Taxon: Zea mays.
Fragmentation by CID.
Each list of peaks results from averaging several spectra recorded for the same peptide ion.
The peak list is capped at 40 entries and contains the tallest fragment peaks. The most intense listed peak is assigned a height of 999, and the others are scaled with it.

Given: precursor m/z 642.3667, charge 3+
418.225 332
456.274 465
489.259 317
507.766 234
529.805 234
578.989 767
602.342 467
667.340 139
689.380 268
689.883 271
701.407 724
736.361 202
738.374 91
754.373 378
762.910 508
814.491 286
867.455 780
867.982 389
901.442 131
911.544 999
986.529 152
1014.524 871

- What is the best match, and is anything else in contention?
  * GDGRPALSLFPLVIAPSSK (99%)

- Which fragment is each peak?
  * 911.544 = y9
* 1014.524 = b10
* 867.455 = b9
* 701.407 = y7
* 602.342 = y6
* 456.274 = y9^2
* 754.373 = b8
* 418.225 = y4
* 489.259 = y5
* 814.491 = y8
* 529.805 = y10^2
* 507.766 = b10^2
* 736.361 = b8-18
* 986.529 = a10
* 667.340 = b7

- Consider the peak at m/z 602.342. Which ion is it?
  The ion observed at m/z 602.342 is y6. It represents the last 6 residues (IAPSSK), charge 1+.

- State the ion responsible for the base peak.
  The signal at m/z 911.544 corresponds to y9, namely the last 9 residues (PLVIAPSSK), charge 1+.

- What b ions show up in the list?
  b7, b8, b9 and b10.

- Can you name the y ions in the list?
  y4, y5, y6, y7, y8, y9 and y10.